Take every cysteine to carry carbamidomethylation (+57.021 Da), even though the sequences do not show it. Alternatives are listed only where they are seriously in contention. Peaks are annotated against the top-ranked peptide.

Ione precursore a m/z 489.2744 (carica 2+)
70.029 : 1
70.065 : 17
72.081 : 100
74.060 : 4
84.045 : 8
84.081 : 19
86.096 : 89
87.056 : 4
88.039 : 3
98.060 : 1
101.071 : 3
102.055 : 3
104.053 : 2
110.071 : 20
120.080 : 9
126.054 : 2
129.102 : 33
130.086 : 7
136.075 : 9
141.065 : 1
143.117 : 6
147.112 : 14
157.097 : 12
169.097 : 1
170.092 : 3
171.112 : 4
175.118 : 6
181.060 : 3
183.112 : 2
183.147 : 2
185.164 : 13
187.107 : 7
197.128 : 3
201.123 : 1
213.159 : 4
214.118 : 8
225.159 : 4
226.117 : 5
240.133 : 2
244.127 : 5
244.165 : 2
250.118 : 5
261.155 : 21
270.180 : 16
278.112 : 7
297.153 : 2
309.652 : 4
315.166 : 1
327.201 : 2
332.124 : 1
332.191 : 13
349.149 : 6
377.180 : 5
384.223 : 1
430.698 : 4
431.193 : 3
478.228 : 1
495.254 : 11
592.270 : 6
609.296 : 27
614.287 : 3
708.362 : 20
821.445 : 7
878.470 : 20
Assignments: 147.112 y1 +K | 261.155 y2 +N | 332.191 y3 +A | 495.254 y4 +Y | 609.296 y5 +N | 708.362 y6 +V | 821.445 y7 +L | 878.470 y8 +G | 157.097 b2 +VG | 270.180 b3 +L | 130.086 y1-17 | 244.127 y2-17 | 315.166 y3-17 | 478.228 y4-17 | 592.270 y5-17 | 129.102 a2 | 143.117 int. GL-28 | 171.112 int. GL | 185.164 int. LV-28 | 213.159 int. LV | 214.118 int. VN | 250.118 int. NY-28 | 278.112 int. NY | 327.201 int. LVN | 349.149 int. NYA | 377.180 int. VNY | 384.223 int. GLVN | 72.081 imm(V) | 84.081 imm(K-17) | 86.096 imm(L/I) | 87.056 imm(N) | 136.075 imm(Y)
Ranking:
* VGLVNYANK (confidence 99%)
Elemental formula: C44H72N12O13; Theoretical neutral mass: 976.5342 Da; From protein: Fascin (MEDL_43946, A0A8S3TBM3); Position in protein: 17-25; Organism: Mytilus edulis; Observed mass: 976.534 Da

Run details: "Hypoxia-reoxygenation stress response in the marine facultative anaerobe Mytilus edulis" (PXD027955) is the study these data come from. This one is from Mytilus edulis. Proteolysis was carried out with trypsin. Mass spectrometer: Q Exactive.